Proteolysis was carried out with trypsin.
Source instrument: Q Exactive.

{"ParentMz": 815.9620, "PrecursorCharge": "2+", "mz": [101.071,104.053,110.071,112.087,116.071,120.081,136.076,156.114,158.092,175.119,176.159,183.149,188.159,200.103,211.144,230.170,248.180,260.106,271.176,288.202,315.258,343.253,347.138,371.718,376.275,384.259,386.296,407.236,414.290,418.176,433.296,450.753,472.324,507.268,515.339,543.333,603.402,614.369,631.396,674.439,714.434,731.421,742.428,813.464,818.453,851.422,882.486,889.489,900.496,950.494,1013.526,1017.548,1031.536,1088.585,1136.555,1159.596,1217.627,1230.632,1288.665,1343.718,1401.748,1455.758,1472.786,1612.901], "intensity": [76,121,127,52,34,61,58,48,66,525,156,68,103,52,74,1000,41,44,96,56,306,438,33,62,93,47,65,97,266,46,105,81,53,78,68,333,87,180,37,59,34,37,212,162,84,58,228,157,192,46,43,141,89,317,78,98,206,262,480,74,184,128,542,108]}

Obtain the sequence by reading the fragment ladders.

With m/z 815.9620 and charge 2+, the precursor has a neutral mass of 1629.909 Da.

y series | from C-terminus | start H2O + H+ (19.018):
y1 175.119: +156.101 = R
y2 288.202: +113.083 = L/I
y4 472.324: +184.122 = a gap that fits A + L/I (order open)
y6 731.421: +259.097 = a gap that fits C(+57.02) + V, or M + Q (order open)
y7 818.453: +87.032 = S
y8 889.489: +71.036 = A
y9 1017.548: +128.059 = Q
y10 1088.585: +71.037 = A
y11 1217.627: +129.042 = E
y12 1288.665: +71.038 = A
Step from the final y ion to the whole peptide (MH+): 342.25 = L/I with the terminal +229.16

b series, N-terminal end first, starting from the mass of a proton (1.007):
b1 343.253: +342.246 = L/I with the terminal +229.16
b2 414.290: +71.037 = A
b3 543.333: +129.043 = E
b4 614.369: +71.036 = A
b5 742.428: +128.059 = Q
b6 813.464: +71.036 = A
b7 900.496: +87.032 = S
b8 1031.536: +131.040 = M
b9 1159.596: +128.060 = Q
b10 1230.632: +71.036 = A
b11 1343.718: +113.086 = L/I
End of the b ladder to MH+ - H2O: 269.19 = a gap that fits L/I + R (order open)

Match: (+229.16)-LAEAQASMQALLR, calculated mass 1629.908 Da. The masses do not tell L from I, so that choice is not read from the ladders.

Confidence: 0.99
Fragment assignments: 101.071 is imm. Q; 104.053 is imm. M; 112.087 is imm. R-NH3; 158.092 is y1-NH3; 175.119 is y1; 200.103 is AQ internal; 230.170 is whole tag; 260.106 is MQ internal; 271.176 is y2-NH3; 288.202 is y2; 315.258 is a1; 343.253 is b1; 347.138 is SMQ internal; 384.259 is y3-NH3; 386.296 is a2; 414.290 is b2; 418.176 is QASM internal; 472.324 is y4; 515.339 is a3; 543.333 is b3; 614.369 is b4; 714.434 is a5; 731.421 is y6; 742.428 is b5; 813.464 is b6; 818.453 is y7; 882.486 is b7-H2O; 889.489 is y8; 900.496 is b7; 1013.526 is b8-H2O; 1017.548 is y9; 1031.536 is b8; 1088.585 is y10; 1159.596 is b9; 1217.627 is y11; 1230.632 is b10; 1288.665 is y12; 1343.718 is b11